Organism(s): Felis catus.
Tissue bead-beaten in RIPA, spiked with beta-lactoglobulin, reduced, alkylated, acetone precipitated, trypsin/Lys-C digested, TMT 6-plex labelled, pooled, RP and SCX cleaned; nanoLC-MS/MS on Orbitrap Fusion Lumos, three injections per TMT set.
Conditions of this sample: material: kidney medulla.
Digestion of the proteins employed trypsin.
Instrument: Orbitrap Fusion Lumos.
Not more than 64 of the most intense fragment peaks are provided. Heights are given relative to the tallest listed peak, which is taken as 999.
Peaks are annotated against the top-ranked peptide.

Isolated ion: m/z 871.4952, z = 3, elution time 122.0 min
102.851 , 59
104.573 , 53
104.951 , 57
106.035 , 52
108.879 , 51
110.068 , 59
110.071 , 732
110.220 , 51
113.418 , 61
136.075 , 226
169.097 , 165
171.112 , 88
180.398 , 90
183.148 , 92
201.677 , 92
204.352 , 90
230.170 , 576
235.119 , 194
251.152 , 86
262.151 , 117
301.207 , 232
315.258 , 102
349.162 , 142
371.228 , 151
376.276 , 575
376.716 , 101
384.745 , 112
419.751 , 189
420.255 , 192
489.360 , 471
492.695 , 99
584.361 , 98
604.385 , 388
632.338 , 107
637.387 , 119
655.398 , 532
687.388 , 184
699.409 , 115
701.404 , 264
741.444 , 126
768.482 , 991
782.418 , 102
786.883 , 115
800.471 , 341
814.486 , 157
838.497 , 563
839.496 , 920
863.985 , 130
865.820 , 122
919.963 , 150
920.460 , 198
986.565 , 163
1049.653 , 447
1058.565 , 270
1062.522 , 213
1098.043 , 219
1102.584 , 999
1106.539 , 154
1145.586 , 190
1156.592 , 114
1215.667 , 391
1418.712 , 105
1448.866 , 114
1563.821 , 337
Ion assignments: y2 +SR 262.151 | y6 632.338 | y12 1102.584 | y13 +L 1215.667 | y16 +PNH 1563.821 | y16++ 782.418 | b1 +(+229.16)-A 301.207 | b4 +PVS 584.361 | b5 +A 655.398 | b6 +L 768.482 | b9 +PLA 1049.653 | b12++ +PNH 699.409 | b5-H2O 637.387 | parent-NH3+++ 865.820 | PNH internal 349.162 | VSAL internal 371.228 | immonium H 110.071 | cleaved tag 230.170
Candidates:
#1 (+229.16)-APVSALPLAPNHLGGSAVVLGAESR - 90%
Chemical formula: C113[13C]4H195N32[15N]O34 | Theoretical neutral mass: 2611.4649 Da | Explained intensity: 43% | Backbone bonds with an ion: 9 of 24 | Protein: t-SNARE coiled-coil homology domain-containing protein (STX5, A0ABI8A902) | Position in protein: 214-238 | Protein's organism: Felis catus | Precursor neutral mass: 2611.464 Da | Order not shown by the fragments: P2-S4, P7-A9, P10-H12, G14-V19, L20-E23, S24-R25
Likely co-fragmented peptide: (+229.16)-LGTAEIEDSMASHPAVAETAVIGYPHDIK(+229.16) (4+), giving y1 376.276 | y2 489.360 | y3 604.385 | b5 701.404 | y4 741.444 | b6 814.486 | y5 838.497 | b9 1145.586